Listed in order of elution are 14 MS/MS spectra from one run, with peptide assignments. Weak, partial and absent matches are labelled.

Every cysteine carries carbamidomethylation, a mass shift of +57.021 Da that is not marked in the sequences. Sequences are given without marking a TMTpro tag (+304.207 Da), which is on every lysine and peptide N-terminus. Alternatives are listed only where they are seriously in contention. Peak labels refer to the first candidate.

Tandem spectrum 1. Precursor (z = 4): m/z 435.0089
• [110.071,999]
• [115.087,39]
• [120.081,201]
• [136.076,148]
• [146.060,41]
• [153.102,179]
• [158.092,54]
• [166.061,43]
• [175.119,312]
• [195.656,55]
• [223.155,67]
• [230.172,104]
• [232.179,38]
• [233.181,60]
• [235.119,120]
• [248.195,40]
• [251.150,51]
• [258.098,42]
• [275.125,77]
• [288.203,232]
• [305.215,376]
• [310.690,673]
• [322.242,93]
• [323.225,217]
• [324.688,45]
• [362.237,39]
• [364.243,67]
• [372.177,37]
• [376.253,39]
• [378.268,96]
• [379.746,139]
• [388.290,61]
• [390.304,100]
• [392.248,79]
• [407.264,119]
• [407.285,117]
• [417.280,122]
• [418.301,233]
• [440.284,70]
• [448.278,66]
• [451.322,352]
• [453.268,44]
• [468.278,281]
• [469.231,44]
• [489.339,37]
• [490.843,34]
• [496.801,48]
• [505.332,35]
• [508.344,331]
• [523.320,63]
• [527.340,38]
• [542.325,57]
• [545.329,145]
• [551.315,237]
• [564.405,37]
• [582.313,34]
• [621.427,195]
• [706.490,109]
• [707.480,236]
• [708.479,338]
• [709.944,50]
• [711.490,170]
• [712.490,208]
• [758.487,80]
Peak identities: 451.322 is y_1 +K, 508.344 is y_2 +G, 621.427 is y_3 +I, 758.487 is y_4 +H, 379.746 is y_4²⁺, 448.278 is y_5²⁺ +H, 496.801 is y_6²⁺ +P, 545.329 is y_7²⁺ +P, 468.278 is b_1 +Y, 551.315 is b_2 +T[Dehydrated], 440.284 is a_1, 523.320 is a_2, 372.177 is int PHH, 469.231 is int PPHH, 582.313 is int PPHHI, 110.071 is immonium H, 136.076 is immonium Y, 305.215 is tag ion
Call: YT[Dehydrated]PPPHHIGK (fairly high)
Calculated mass: 1736.0019 Da
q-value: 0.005
From protein: NADH dehydrogenase [ubiquinone] iron-sulfur protein 5 (NDUFS5, O43920)
Stretches of unproven order: none

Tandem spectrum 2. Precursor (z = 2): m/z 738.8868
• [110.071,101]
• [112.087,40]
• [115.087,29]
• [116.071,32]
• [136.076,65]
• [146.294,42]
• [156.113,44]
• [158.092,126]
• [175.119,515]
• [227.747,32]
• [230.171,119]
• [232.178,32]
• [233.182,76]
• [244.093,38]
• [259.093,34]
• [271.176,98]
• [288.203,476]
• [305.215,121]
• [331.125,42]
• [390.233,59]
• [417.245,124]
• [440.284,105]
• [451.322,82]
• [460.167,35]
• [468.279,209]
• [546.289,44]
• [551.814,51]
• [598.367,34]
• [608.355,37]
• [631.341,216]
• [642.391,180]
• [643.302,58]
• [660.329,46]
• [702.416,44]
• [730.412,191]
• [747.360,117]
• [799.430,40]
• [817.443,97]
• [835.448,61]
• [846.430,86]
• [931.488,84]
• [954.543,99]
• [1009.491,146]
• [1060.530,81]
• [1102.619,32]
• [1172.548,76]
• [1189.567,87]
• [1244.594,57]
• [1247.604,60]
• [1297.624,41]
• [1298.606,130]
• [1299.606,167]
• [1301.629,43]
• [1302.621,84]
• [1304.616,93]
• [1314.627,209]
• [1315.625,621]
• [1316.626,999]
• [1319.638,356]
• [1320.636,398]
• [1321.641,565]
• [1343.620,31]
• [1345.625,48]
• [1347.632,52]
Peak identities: 175.119 is y_1 +R, 288.203 is y_2 +L, 417.245 is y_3 +E, 546.289 is y_4 +E, 660.329 is y_5 +N, 747.360 is y_6 +S, 846.430 is y_7 +V, 1009.491 is y_8 +Y, 468.279 is b_1 +Y, 631.341 is b_2 +Y, 730.412 is b_3 +V, 817.443 is b_4 +S, 931.488 is b_5 +N, 1060.530 is b_6 +E, 1189.567 is b_7 +E, 158.092 is y_1-NH3, 271.176 is y_2-NH3, 643.302 is y_5-NH3, 799.430 is b_4-H2O, 1172.548 is b_7-NH3, 440.284 is a_1, 702.416 is a_3, 331.125 is int SNE, 460.167 is int SNEE, 112.087 is immonium R-NH3, 136.076 is immonium Y, 305.215 is tag ion
Call: YYVSNEELR (high)
Calculated mass: 1475.7581 Da
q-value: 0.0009
From protein: Elongation factor 1-gamma (EEF1G, P26641)
Stretches of unproven order: none

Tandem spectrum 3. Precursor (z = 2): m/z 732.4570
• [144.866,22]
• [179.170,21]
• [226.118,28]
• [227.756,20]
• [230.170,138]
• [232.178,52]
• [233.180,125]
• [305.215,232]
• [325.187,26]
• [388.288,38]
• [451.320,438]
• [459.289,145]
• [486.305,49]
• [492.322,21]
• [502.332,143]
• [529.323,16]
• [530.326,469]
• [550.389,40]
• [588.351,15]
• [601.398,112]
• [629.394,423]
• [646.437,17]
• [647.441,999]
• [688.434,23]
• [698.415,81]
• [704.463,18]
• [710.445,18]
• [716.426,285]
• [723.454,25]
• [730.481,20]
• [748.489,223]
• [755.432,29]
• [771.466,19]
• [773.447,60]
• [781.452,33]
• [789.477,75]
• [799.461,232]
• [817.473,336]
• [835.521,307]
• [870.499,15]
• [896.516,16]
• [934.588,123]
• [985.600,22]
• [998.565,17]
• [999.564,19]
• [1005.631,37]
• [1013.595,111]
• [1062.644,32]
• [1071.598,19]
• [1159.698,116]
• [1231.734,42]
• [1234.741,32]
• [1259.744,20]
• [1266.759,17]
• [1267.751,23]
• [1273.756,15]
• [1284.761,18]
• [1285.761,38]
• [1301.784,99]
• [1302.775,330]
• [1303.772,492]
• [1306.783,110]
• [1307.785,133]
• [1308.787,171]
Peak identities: 451.320 is y_1 +K, 550.389 is y_2 +V, 647.441 is y_3 +P, 748.489 is y_4 +T, 835.521 is y_5 +S, 934.588 is y_6 +V, 1005.631 is y_7 +A, 1062.644 is y_8 +G, 459.289 is b_2 +PG, 530.326 is b_3 +A, 629.394 is b_4 +V, 716.426 is b_5 +S, 817.473 is b_6 +T, 1013.595 is b_8 +PV, 730.481 is y_4-H2O, 698.415 is b_5-H2O, 799.461 is b_6-H2O, 896.516 is b_7-H2O, 502.332 is a_3, 601.398 is a_4, 688.434 is a_5, 789.477 is a_6, 985.600 is a_8, 723.454 is p-H2O²⁺, 305.215 is tag ion
Call: PGAVSTPVK (high)
Calculated mass: 1462.9005 Da
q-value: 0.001
From protein: Tight junction protein 1 (TJP1, Q07157)
Stretches of unproven order: none

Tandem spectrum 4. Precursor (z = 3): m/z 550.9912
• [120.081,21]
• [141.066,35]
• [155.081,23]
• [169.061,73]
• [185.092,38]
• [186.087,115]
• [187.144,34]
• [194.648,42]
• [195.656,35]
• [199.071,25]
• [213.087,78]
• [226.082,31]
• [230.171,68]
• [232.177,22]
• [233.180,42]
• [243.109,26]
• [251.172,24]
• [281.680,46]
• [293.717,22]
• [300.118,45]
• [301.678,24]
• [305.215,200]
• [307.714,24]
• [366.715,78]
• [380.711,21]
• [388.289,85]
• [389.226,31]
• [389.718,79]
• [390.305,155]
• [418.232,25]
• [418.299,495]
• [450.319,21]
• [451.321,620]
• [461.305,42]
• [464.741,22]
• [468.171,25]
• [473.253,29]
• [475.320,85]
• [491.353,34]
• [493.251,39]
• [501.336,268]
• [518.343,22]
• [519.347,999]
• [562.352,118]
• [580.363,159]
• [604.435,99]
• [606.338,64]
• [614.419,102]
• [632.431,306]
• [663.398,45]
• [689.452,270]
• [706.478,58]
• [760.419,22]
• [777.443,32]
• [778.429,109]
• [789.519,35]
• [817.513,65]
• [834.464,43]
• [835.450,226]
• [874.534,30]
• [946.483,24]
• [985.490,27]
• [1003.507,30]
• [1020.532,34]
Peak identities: 451.321 is y_1 +K, 580.363 is y_2 +E, 663.398 is y_3 +T[Dehydrated], 777.443 is y_4 +N, 389.226 is y_4²⁺, 834.464 is y_5 +G, 418.299 is b_1 +I, 519.347 is b_2 +T, 632.431 is b_3 +I, 689.452 is b_4 +G, 817.513 is b_5 +Q, 874.534 is b_6 +G, 562.352 is y_2-H2O, 281.680 is y_2-H2O²⁺, 760.419 is y_4-NH3, 380.711 is y_4-NH3²⁺, 473.253 is y_6-NH3²⁺, 501.336 is b_2-H2O, 614.419 is b_3-H2O, 390.305 is a_1, 491.353 is a_2, 604.435 is a_3, 789.519 is a_5, 185.092 is int T[Dehydrated]E-CO, 186.087 is int GQ, 213.087 is int T[Dehydrated]E, 243.109 is int GQG, 305.215 is tag ion
Call: ITIGQGNT[Dehydrated]EK (fairly high)
Calculated mass: 1649.9598 Da
From protein: Monofunctional C1-tetrahydrofolate synthase, mitochondrial (MTHFD1L, Q6UB35)
Stretches of unproven order: none

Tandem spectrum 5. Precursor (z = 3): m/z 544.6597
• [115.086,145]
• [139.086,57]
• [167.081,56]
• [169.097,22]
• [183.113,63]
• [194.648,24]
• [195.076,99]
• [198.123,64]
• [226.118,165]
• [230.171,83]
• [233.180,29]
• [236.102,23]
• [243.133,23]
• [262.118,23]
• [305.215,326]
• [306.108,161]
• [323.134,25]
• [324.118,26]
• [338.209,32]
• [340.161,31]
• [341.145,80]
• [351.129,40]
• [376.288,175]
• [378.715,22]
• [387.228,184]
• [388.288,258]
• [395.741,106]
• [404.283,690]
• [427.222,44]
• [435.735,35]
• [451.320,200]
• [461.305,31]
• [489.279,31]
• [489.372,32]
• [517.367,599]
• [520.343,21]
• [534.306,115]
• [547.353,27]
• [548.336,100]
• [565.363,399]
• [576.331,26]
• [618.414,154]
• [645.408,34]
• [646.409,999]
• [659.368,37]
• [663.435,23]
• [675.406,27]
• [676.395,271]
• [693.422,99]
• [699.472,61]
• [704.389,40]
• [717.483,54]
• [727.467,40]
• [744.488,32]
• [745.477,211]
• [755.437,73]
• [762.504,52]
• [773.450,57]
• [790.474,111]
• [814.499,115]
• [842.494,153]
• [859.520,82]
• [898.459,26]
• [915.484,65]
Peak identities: -
Call: no reliable match

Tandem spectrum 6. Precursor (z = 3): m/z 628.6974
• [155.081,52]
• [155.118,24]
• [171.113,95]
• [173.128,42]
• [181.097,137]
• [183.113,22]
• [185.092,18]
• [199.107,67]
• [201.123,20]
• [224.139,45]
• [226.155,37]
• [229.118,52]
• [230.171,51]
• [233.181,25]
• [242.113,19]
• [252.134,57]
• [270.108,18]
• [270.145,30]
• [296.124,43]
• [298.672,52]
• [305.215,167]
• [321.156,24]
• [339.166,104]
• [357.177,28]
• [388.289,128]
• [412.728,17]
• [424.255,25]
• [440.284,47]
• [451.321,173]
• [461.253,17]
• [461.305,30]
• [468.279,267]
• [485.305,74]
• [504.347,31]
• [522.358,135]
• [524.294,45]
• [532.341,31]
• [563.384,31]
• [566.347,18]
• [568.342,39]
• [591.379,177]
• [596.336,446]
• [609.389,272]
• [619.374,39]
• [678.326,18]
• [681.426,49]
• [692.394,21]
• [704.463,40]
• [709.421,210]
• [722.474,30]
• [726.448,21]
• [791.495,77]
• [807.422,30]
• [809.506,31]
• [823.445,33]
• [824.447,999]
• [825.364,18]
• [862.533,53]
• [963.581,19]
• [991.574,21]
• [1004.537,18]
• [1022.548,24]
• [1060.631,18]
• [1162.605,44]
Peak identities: 451.321 is y_1 +K, 522.358 is y_2 +A, 609.389 is y_3 +S, 722.474 is y_4 +I, 791.495 is y_5 +S[Dehydrated], 862.533 is y_6 +A, 963.581 is y_7 +T, 1060.631 is y_8 +P, 468.279 is b_1 +Y, 596.336 is b_2 +Q, 709.421 is b_3 +L, 824.447 is b_4 +D, 1022.548 is b_6 +PT, 1162.605 is b_8 +AS[Dehydrated], 504.347 is y_2-H2O, 591.379 is y_3-H2O, 704.463 is y_4-H2O, 692.394 is b_3-NH3, 807.422 is b_4-NH3, 1004.537 is b_6-H2O, 440.284 is a_1, 568.342 is a_2, 681.426 is a_3, 155.118 is int S[Dehydrated]I-CO, 171.113 is int PT-CO, 173.128 is int IS-CO, 181.097 is int PT-H2O, 183.113 is int S[Dehydrated]I, 199.107 is int PT, 201.123 is int IS, 229.118 is int LD, 242.113 is int TAS[Dehydrated], 252.134 is int PTA-H2O, 270.145 is int PTA, 339.166 is int PTAS[Dehydrated], 357.177 is int QLD, 305.215 is tag ion
Call: YQLDPTAS[Dehydrated]ISAK (medium)

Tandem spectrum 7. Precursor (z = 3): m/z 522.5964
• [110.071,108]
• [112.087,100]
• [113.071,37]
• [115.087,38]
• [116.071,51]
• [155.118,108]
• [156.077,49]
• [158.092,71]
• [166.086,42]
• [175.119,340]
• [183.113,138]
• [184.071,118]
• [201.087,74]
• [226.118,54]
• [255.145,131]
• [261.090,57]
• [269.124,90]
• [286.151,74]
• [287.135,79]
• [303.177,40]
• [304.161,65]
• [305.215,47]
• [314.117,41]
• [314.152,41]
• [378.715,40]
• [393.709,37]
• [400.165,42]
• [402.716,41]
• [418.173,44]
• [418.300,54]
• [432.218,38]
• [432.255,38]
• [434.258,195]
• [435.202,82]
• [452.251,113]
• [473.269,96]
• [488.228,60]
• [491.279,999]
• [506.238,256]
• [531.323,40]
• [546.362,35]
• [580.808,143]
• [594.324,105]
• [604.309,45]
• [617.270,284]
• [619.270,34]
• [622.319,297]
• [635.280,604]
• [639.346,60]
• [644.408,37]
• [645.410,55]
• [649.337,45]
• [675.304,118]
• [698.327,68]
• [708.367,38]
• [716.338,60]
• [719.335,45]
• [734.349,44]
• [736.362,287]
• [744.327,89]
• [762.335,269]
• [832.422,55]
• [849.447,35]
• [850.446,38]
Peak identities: 175.119 is y_1 +R, 304.161 is y_2 +E, 435.202 is y_3 +M, 506.238 is y_4 +A, 635.280 is y_5 +E, 734.349 is y_6 +V, 434.258 is b_1 +E, 491.279 is b_2 +G, 622.319 is b_3 +M, 719.335 is b_4 +N[Ammonia-loss], 832.422 is b_5 +I, 158.092 is y_1-NH3, 286.151 is y_2-H2O, 287.135 is y_2-NH3, 418.173 is y_3-NH3, 488.228 is y_4-H2O, 617.270 is y_5-H2O, 716.338 is y_6-H2O, 473.269 is b_2-H2O, 604.309 is b_3-H2O, 594.324 is a_3, 201.087 is int EA, 261.090 is int ME, 112.087 is immonium R-NH3, 305.215 is tag ion
Call: EGMN[Ammonia-loss]IVEAMER (very low)

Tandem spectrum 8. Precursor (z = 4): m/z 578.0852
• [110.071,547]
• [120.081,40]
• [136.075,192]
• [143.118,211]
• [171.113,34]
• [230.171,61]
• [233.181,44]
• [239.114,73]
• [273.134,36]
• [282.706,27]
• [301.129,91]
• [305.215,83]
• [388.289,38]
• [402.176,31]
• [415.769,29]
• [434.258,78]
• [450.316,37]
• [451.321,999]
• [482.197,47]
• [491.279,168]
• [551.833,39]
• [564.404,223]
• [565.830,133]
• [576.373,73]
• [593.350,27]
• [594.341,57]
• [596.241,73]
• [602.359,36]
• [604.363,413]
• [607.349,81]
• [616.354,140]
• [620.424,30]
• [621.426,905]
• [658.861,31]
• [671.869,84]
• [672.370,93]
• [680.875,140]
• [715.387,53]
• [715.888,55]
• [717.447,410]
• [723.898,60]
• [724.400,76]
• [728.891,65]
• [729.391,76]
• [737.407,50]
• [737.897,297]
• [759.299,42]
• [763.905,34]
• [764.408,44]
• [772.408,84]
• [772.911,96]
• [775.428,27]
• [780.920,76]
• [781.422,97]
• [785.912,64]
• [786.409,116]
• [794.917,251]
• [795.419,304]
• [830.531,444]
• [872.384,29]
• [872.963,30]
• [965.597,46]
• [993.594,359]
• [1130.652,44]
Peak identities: 451.321 is y_1 +K, 564.404 is y_2 +L, 282.706 is y_2²⁺, 621.426 is y_3 +G, 434.258 is b_1 +E, 491.279 is b_2 +G, 604.363 is b_3 +L, 717.447 is b_4 +L, 830.531 is b_5 +L, 993.594 is b_6 +Y, 1130.652 is b_7 +H, 565.830 is b_7²⁺, 616.354 is b_8²⁺ +T, 680.875 is b_9²⁺ +E, 737.897 is b_10²⁺ +N, 794.917 is b_11²⁺ +N, 872.963 is b_13²⁺ +VG, 607.349 is b_8-H2O²⁺, 671.869 is b_9-H2O²⁺, 728.891 is b_10-H2O²⁺, 785.912 is b_11-H2O²⁺, 786.409 is b_11-NH3²⁺, 576.373 is a_3, 965.597 is a_6, 143.118 is int GL-CO, 171.113 is int GL, 239.114 is int HT, 273.134 is int YH-CO, 301.129 is int YH, 402.176 is int YHT, 482.197 is int HTEN, 110.071 is immonium H, 136.075 is immonium Y, 305.215 is tag ion, 672.370 is b_9-H2O²⁺ M+1, 729.391 is b_10-H2O²⁺ M+1, 795.419 is b_11²⁺ M+1
Call: EGLLLYHTENNVGLK with an M+1 precursor (high)
Calculated mass: 2307.3084 Da
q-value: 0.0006
From protein: Tetraspanin-9 (TSPAN9, O75954)
Stretches of unproven order: none

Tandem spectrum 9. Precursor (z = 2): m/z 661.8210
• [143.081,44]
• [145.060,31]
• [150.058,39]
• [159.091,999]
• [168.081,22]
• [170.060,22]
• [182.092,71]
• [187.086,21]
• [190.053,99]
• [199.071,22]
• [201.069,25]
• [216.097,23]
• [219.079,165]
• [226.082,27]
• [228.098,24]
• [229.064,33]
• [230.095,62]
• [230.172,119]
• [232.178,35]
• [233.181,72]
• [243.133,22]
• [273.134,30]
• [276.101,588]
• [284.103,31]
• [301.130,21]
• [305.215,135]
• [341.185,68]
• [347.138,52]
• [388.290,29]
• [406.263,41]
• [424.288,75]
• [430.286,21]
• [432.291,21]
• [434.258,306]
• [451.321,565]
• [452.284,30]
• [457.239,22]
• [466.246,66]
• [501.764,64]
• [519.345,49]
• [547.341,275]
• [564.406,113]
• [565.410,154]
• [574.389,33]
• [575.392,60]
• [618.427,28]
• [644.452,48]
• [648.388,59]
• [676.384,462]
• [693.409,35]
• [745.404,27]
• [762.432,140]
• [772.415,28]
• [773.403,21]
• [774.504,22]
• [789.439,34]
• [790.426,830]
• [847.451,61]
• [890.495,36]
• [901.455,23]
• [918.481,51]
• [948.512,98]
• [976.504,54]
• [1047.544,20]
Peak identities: 150.058 is y_1 +M, 219.079 is y_2 +S[Dehydrated], 276.101 is y_3 +G, 347.138 is y_4 +A, 434.258 is b_1 +E, 547.341 is b_2 +L, 676.384 is b_3 +E, 790.426 is b_4 +N, 976.504 is b_5 +W, 1047.544 is b_6 +A, 201.069 is y_2-H2O, 772.415 is b_4-H2O, 773.403 is b_4-NH3, 406.263 is a_1, 519.345 is a_2, 648.388 is a_3, 762.432 is a_4, 948.512 is a_5, 243.133 is int LE, 273.134 is int NW-CO, 301.130 is int NW, 159.091 is immonium W, 305.215 is tag ion
Call: ELENWAGS[Dehydrated]M (fairly high)
Calculated mass: 1321.6297 Da
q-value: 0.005
From protein: Charged multivesicular body protein 4b (CHMP4B, Q9H444)
Stretches of unproven order: none

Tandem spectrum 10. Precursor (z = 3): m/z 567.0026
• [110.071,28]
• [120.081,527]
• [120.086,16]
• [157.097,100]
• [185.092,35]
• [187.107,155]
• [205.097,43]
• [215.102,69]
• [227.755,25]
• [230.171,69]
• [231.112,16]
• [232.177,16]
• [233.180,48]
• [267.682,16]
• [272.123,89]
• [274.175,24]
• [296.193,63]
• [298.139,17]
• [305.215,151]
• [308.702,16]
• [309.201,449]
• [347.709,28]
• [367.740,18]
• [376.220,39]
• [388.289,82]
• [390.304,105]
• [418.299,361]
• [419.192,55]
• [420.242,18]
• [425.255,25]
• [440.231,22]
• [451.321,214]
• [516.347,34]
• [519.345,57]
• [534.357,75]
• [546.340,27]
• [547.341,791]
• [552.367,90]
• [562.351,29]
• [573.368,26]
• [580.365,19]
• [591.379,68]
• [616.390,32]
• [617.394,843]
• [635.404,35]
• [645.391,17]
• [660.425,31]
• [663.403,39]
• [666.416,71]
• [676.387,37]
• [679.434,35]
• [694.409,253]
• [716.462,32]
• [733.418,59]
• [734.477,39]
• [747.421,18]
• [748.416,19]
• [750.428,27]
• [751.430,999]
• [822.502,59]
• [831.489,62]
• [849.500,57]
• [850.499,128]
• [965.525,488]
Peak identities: 451.321 is y_1 +K, 534.357 is y_2 +T[Dehydrated], 267.682 is y_2²⁺, 635.404 is y_3 +T, 734.477 is y_4 +V, 367.740 is y_4²⁺, 849.500 is y_5 +D, 425.255 is y_5²⁺, 418.299 is b_1 +I, 547.341 is b_2 +E, 694.409 is b_3 +F, 751.430 is b_4 +G, 850.499 is b_5 +V, 965.525 is b_6 +D, 516.347 is y_2-H2O, 617.394 is y_3-H2O, 309.201 is y_3-H2O²⁺, 716.462 is y_4-H2O, 831.489 is y_5-H2O, 733.418 is b_4-H2O, 390.304 is a_1, 519.345 is a_2, 666.416 is a_3, 822.502 is a_5, 157.097 is int GV, 185.092 is int TT[Dehydrated], 187.107 is int VD-CO, 205.097 is int FG, 215.102 is int VD, 272.123 is int GVD, 419.192 is int FGVD, 120.081 is immonium F, 305.215 is tag ion
Call: IEFGVDVTT[Dehydrated]K (medium); else IEFGVDVT[Dehydrated]TK (very low)
Positional isomers that this scan does not fully resolve.
From protein: Bifunctional phosphoribosylaminoimidazole carboxylase/phosphoribosylaminoimidazole succinocarboxamide synthetase (PAICS, P22234)

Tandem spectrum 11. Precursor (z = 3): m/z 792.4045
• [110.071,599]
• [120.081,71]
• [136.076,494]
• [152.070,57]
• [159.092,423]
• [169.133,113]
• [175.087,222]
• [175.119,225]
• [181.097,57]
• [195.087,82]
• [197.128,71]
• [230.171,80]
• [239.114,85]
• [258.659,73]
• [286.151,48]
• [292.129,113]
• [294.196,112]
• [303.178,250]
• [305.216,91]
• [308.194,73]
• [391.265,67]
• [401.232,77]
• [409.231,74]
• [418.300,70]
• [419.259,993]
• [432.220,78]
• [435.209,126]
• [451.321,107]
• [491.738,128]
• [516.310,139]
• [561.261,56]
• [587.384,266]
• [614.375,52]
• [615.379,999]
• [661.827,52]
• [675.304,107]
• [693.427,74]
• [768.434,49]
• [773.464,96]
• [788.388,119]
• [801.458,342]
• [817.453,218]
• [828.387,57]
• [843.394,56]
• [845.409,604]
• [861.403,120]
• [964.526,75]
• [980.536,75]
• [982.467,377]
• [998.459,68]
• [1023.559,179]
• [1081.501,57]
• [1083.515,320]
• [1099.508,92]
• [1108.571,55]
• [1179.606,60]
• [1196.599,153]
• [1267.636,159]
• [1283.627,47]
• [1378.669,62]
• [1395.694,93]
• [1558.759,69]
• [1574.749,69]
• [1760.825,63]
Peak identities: 175.119 is y_1 +R, 303.178 is y_2 +Q, 432.220 is y_3 +E, 561.261 is y_4 +E, 675.304 is y_5 +N, 788.388 is y_6 +L, 845.409 is y_7 +G, 982.467 is y_8 +H, 491.738 is y_8²⁺, 1083.515 is y_9 +T, 1196.599 is y_10 +L, 1267.636 is y_11 +A, 1395.694 is y_12 +Q, 1558.759 is y_13 +Y, 1760.825 is y_14 +W[Oxidation], 419.259 is b_1 +N, 516.310 is b_2 +P, 615.379 is b_3 +V, 817.453 is b_4 +W[Oxidation], 1108.571 is b_6 +YQ, 1179.606 is b_7 +A, 286.151 is y_2-NH3, 828.387 is y_7-NH3, 1378.669 is y_12-NH3, 391.265 is a_1, 587.384 is a_3, 169.133 is int PV-CO, 195.087 is int HG, 197.128 is int PV, 239.114 is int TH, 292.129 is int YQ, 110.071 is immonium H, 136.076 is immonium Y, 159.092 is immonium W, 305.216 is tag ion
Call: NPVW[Oxidation]YQALTHGLNEEQR (medium)

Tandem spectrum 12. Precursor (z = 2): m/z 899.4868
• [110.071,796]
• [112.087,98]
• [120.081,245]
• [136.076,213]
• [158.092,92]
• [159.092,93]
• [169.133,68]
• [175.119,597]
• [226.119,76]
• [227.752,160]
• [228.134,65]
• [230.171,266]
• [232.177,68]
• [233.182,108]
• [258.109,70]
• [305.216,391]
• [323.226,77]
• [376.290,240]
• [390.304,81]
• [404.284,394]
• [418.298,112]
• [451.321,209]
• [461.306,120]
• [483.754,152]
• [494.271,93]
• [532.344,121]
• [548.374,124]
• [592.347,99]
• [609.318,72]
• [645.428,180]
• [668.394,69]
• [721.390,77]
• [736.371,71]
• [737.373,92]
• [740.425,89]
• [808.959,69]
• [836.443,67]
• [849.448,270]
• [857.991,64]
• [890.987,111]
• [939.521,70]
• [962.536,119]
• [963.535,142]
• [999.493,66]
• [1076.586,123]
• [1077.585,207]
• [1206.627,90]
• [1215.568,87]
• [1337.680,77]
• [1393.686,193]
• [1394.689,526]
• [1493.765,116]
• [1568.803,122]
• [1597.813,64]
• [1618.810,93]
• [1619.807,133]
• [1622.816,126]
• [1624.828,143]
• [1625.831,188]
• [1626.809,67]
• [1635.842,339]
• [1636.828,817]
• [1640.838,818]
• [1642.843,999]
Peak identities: 175.119 is y_1 +R, 494.271 is y_4 +ATF, 736.371 is y_6 +QN, 1076.586 is y_9 +QLV, 1393.686 is y_12 +GME, 404.284 is b_1 +V, 461.306 is b_2 +G, 592.347 is b_3 +M, 721.390 is b_4 +E, 849.448 is b_5 +Q, 962.536 is b_6 +L, 158.092 is y_1-NH3, 376.290 is a_1, 112.087 is immonium R-NH3, 120.081 is immonium F, 305.216 is tag ion, 737.373 is y_6 M+1, 963.535 is b_6 M+1, 1077.585 is y_9 M+1, 1394.689 is y_12 M+1
Call: VGMEQLVQNATFR with an M+1 precursor (high)
Calculated mass: 1795.9575 Da
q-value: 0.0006
From protein: FH1/FH2 domain-containing protein 1 (FHOD1, Q9Y613)
Stretches of unproven order: Q8-N9, A10-F12

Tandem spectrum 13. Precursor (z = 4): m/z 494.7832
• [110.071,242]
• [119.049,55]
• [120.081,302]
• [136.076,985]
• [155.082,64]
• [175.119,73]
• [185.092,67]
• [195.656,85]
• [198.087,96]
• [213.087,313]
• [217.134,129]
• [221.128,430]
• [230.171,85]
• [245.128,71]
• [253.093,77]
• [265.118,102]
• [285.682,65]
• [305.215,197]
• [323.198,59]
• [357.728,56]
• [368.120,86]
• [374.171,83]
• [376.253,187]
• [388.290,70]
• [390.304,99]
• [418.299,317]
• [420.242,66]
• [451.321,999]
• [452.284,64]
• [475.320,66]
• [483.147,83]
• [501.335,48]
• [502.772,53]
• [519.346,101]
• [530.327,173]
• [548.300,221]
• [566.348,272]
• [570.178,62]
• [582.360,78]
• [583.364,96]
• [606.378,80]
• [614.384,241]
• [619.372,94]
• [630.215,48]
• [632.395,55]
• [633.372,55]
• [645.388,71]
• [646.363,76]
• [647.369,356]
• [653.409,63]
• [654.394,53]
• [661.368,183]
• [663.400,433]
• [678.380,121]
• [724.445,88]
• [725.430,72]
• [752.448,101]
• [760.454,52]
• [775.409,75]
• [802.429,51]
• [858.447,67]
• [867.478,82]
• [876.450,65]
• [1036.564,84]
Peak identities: 451.321 is y_1 +K, 614.384 is y_2 +Y, 418.299 is b_1 +I, 519.346 is b_2 +T, 606.378 is b_3 +S, 663.400 is b_4 +G, 760.454 is b_5 +P, 1036.564 is b_7 +FE, 501.335 is b_2-H2O, 645.388 is b_4-H2O, 390.304 is a_1, 155.082 is int GP, 185.092 is int PD-CO, 213.087 is int PD, 217.134 is int PF-CO, 245.128 is int PF, 374.171 is int PFE, 120.081 is immonium F, 136.076 is immonium Y, 305.215 is tag ion
Call: ITSGPFEPDLYK with an M+1 precursor (high)
Calculated mass: 1974.0959 Da
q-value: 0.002
From protein: Proliferation-associated protein 2G4 (PA2G4, Q9UQ80)
Stretches of unproven order: F6-E7, P8-L10

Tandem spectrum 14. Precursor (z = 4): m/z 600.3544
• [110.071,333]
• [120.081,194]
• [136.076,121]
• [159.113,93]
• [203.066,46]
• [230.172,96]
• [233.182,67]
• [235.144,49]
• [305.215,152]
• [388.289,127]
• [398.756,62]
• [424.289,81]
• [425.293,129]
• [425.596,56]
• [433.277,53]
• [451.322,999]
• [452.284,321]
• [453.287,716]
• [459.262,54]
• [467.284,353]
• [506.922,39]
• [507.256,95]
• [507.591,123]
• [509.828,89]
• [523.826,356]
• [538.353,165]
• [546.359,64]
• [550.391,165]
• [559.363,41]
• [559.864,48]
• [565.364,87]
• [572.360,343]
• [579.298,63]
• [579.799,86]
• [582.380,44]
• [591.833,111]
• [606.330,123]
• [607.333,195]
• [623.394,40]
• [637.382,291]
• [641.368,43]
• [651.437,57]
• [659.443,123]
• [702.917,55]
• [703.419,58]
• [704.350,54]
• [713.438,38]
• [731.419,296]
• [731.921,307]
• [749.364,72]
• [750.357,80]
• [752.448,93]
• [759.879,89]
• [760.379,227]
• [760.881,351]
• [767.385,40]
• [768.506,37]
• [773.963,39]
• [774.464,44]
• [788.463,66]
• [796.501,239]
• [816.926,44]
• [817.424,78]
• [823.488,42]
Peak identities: 451.322 is y_1 +K, 550.391 is y_2 +V, 752.448 is y_4 +DS, 823.488 is y_5 +A, 433.277 is b_1 +Q, 546.359 is b_2 +I, 659.443 is b_3 +I, 796.501 is b_4 +H, 398.756 is b_4²⁺, 467.284 is b_5²⁺ +H, 523.826 is b_6²⁺ +L, 702.917 is b_9²⁺ +VQM, 731.419 is b_10²⁺ +G, 768.506 is a_4, 110.071 is immonium H, 305.215 is tag ion, 703.419 is b_9²⁺ M+1, 731.921 is b_10²⁺ M+1
Call: QIIHHLVQMGLADSVK with an M+1 precursor (high)
Calculated mass: 2396.3859 Da
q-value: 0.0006
From protein: Protein timeless homolog (TIMELESS, Q9UNS1)
Stretches of unproven order: V7-M9, D13-S14

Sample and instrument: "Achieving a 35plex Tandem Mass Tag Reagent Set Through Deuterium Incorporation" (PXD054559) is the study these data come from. In terms of species, the sample is from Homo sapiens. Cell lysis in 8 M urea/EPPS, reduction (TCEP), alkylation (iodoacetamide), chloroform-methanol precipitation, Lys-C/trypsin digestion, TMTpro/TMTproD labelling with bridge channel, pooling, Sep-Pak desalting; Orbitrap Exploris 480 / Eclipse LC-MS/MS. The sample: material: cells. The digesting enzyme was trypsin. For these spectra the fragmentation method was HCD.